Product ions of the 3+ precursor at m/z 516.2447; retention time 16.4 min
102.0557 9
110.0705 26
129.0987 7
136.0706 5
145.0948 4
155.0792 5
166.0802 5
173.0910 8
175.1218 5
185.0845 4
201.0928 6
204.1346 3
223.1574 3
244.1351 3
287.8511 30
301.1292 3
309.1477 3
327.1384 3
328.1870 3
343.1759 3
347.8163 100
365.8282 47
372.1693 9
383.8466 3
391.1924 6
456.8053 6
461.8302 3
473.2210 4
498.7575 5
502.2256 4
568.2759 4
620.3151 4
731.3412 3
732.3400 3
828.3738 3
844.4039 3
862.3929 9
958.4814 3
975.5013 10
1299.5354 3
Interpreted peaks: 102.0557 is Imm-E, 110.0705 is Imm-H, 173.0910 is a2, 175.1218 is y1, 372.1693 is internal AYH, 391.1924 is y3, 502.2256 is y4-17, 731.3412 is y6-17, 844.4039 is y7-18, 862.3929 is y7, 975.5013 is y8
Proposed peptide: AEAYHLNQTQSER
Assignment confidence: fairly high, 90%
Modifications: none
Elemental formula: C64H99N21O24
Theoretical neutral mass: 1545.7172 Da
Mass error: -3.2 ppm
Source protein: SAM-dependent methyltransferases (Cgl2602, Q8NMH1)
Taxon: Corynebacterium glutamicum
Measured neutral mass: 1545.712 Da
Residues whose order the peaks leave open: A1-H5, N7-Q10, S11-E12

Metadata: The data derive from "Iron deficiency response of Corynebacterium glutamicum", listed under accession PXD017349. Taxon: Corynebacterium glutamicum ATCC 13032. Cells disrupted by bead beating; soluble proteins digested in solution with trypsin; ultrafiltered through a 10 kDa filter; nanoLC-MS/MS shotgun (DDA) and SWATH-MS on a TripleTOF 6600. Conditions of this sample: strain: ATCC 13032; genotype: wild type; material: cells; medium: glucose minimal medium; time: late exponential phase; treatment: regular iron; dose: 36 µM iron. The protein sample was treated with trypsin for digestion. Instrument: TripleTOF 6600.